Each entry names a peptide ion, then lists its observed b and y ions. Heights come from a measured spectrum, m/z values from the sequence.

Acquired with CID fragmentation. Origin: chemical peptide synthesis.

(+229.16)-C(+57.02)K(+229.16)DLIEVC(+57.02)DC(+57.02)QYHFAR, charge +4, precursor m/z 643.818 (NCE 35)
246.156:500 (y2)
265.645:700 (y4^2)
347.177:400 (y5^2)
374.233:300 (b2^2)
390.201:200 (b1)
393.224:2600 (y3)
411.206:100 (y6^2)
431.746:5898 (b3^2)
452.526:300 (y10^3)
488.289:3000 (b4^2)
491.222:2700 (y7^2)
495.540:300 (y11^3)
530.283:5000 (y4)
533.234:200 (y12^3)
544.831:2300 (b5^2)
548.735:800 (y8^2)
570.929:1400 (y13^3)
609.352:8999 (b6^2)
628.750:2100 (y9^2)
658.886:3701 (b7^2)
678.285:1000 (y10^2)
693.347:4399 (y5)
727.349:2400 (b13^3)
728.357:500 (y15^3)
738.901:2500 (b8^2)
742.806:500 (y11^2)
747.459:400 (b2)
776.372:1600 (b14^3)
796.415:10000 (b9^2)
799.348:800 (y12^2)
800.051:2000 (b15^3)
821.405:1400 (y6)
855.890:1100 (y13^2)
862.486:1600 (b3)
876.430:1500 (b10^2)
913.403:300 (y14^2)
940.459:2700 (b11^2)
975.570:400 (b4)
981.436:700 (y7)
1021.991:1400 (b12^2)
1088.654:200 (b5)
1096.463:600 (y8)
1217.696:100 (b6)
1256.494:300 (y9)
1316.765:100 (b7)
1355.562:100 (y10)

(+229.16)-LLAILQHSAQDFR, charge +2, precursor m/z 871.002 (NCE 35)
322.187:6602 (y2)
343.254:2900 (b1)
430.704:300 (y7^2)
437.214:300 (y3)
456.338:3999 (b2)
509.834:200 (b7^2)
527.375:6001 (b3)
553.350:200 (b8^2)
565.273:300 (y4)
588.869:100 (b9^2)
607.817:200 (y10^2)
636.310:1300 (y5)
640.460:5498 (b4)
643.336:500 (y11^2)
652.898:400 (b10^2)
699.878:800 (y12^2)
710.411:900 (b11^2)
723.342:3101 (y6)
753.544:4900 (b5)
783.946:900 (b12^2)
860.401:2500 (y7)
881.602:3101 (b6)
988.460:3601 (y8)
1018.661:2000 (b7)
1101.544:5498 (y9)
1105.693:1200 (b8)
1176.730:300 (b9)
1214.628:3501 (y10)
1285.665:3601 (y11)
1304.789:600 (b10)
1398.749:3101 (y12)
1419.816:10000 (b11)
1566.884:1100 (b12)

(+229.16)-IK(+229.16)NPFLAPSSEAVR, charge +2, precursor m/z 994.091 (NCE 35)
343.254:900 (b1)
345.224:1000 (y3)
474.267:200 (y4)
561.299:500 (y5)
587.317:300 (y11^2)
621.902:1899 (b7^2)
648.331:300 (y6)
670.429:200 (b8^2)
700.512:3899 (b2)
713.945:500 (b9^2)
745.384:5898 (y7)
757.461:400 (b10^2)
814.555:8501 (b3)
816.421:4900 (y8)
821.982:1700 (b11^2)
822.967:4099 (y13^2)
857.501:2400 (b12^2)
907.035:2700 (b13^2)
911.608:1200 (b4)
929.505:7202 (y9)
1058.676:2900 (b5)
1076.573:800 (y10)
1171.760:5698 (b6)
1173.626:10000 (y11)
1242.797:8101 (b7)
1287.669:5098 (y12)
1339.850:100 (b8)
1426.882:300 (b9)
1513.914:300 (b10)
1642.957:2000 (b11)
1644.927:3301 (y13)
1713.994:700 (b12)
1813.062:3101 (b13)

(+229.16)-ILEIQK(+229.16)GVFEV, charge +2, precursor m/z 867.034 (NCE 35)
343.254:1000 (b1)
456.338:900 (b2)
585.381:2200 (b3)
592.394:2600 (b6^2)
620.905:2800 (b7^2)
670.439:6602 (b8^2)
698.465:900 (b4)
743.974:5200 (b9^2)
808.495:10000 (b10^2)
826.524:900 (b5)
907.545:900 (y6)
1035.604:800 (y7)
1148.688:1200 (y8)
1183.781:400 (b6)
1240.803:100 (b7)
1277.730:800 (y9)
1339.871:200 (b8)
1390.814:1300 (y10)

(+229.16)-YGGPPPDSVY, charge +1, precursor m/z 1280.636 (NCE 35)
393.234:200 (b1)
450.255:300 (b2)
507.276:700 (b3)
604.329:300 (b4)
677.314:600 (y6)
774.367:1801 (y7)
831.388:300 (y8)
888.410:300 (y9)
913.462:10000 (b7)
1000.494:1100 (b8)
1099.562:2400 (b9)

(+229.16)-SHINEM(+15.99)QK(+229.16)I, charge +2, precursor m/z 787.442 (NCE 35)
317.202:1578 (b1)
454.261:4211 (b2)
489.360:1578 (y2)
567.345:4211 (b3)
617.418:1053 (y3)
629.345:2106 (y8^2)
681.388:2106 (b4)
721.895:10000 (b8^2)
764.454:5264 (y4)
810.431:2632 (b5)
893.496:2106 (y5)
1007.539:4736 (y6)
1085.525:1578 (b7)
1120.623:1578 (y7)
1257.682:1053 (y8)

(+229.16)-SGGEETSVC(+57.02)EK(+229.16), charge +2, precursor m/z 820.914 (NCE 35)
317.202:1000 (b1)
374.224:1400 (b2)
376.276:7202 (y1)
431.245:1300 (b3)
505.318:2500 (y2)
560.288:6299 (b4)
634.306:300 (y9^2)
662.816:300 (y10^2)
665.349:10000 (y3)
689.330:7598 (b5)
764.417:4600 (y4)
790.378:6299 (b6)
851.449:5498 (y5)
877.410:4600 (b7)
952.497:9600 (y6)
976.478:4199 (b8)
1081.540:6201 (y7)
1136.509:1700 (b9)
1210.582:700 (y8)
1265.552:5400 (b10)
1267.604:1600 (y9)
1324.625:3101 (y10)

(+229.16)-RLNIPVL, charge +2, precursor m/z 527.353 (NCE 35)
231.170:200 (y2)
328.223:2200 (y3)
363.745:1200 (b4^2)
386.271:500 (b1)
412.271:7002 (b5^2)
441.307:1000 (y4)
461.805:10000 (b6^2)
499.355:3799 (b2)
613.398:1000 (b3)
668.434:200 (y6)
726.482:3501 (b4)
823.535:100 (b5)
922.604:600 (b6)

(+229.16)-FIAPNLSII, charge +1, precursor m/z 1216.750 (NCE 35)
377.239:1700 (b1)
490.323:4299 (b2)
561.360:10000 (b3)
656.398:1600 (y6)
658.413:200 (b4)
727.435:700 (y7)
772.456:2900 (b5)
840.519:200 (y8)
885.540:6699 (b6)
972.572:9302 (b7)
1085.656:9902 (b8)

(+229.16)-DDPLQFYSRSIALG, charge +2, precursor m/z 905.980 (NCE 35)
345.197:1790 (b1)
460.277:10000 (y5)
557.277:316 (b3)
616.378:211 (y6)
627.846:211 (y11^2)
670.361:737 (b4)
676.346:842 (b9^2)
703.410:632 (y7)
719.862:947 (b10^2)
733.886:211 (y13^2)
776.404:2737 (b11^2)
798.419:1685 (b5)
811.922:6528 (b12^2)
866.473:1578 (y8)
868.464:5581 (b13^2)
945.488:632 (b6)
1013.541:842 (y9)
1108.551:526 (b7)
1141.600:421 (y10)
1195.583:211 (b8)
1254.684:211 (y11)
1351.684:9370 (b9)
1466.764:947 (y13)